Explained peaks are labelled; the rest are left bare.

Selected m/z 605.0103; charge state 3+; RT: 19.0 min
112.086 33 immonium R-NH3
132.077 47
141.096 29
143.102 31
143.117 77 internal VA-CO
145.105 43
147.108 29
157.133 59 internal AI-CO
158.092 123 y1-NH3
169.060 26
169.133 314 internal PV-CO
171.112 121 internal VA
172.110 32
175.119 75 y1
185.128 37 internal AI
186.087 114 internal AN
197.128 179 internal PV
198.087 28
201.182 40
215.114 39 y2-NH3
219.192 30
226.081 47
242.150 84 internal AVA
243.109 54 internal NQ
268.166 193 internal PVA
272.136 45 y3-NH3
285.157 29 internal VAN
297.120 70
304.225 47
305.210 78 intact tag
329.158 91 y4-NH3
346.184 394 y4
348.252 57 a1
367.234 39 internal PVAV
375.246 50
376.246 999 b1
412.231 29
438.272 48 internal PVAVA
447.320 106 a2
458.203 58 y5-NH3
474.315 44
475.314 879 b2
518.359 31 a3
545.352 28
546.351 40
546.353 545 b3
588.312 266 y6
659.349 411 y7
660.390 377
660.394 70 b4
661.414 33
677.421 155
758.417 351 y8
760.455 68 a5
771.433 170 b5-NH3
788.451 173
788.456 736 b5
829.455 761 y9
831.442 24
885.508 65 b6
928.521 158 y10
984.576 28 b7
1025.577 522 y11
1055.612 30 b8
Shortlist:
1. (+304.21)-AVANQPVAVAIEGGGR	secure
Molecular formula: C71[13C]7H133N24[15N]O24; Theoretical neutral mass: 1812.0160 Da; Precursor mass error: -3.8 ppm; Neutral mass: 1812.009 Da; Order not shown by the fragments: I11-E12

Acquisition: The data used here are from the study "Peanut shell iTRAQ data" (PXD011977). The sample material stems from Arachis hypogaea. Sample details: run type: fraction series; material: shell; extract: high-pH reversed-phase peptide fraction; itraq channels: mixed treatment conditions. The sample was digested using trypsin. Recorded on TripleTOF 5600.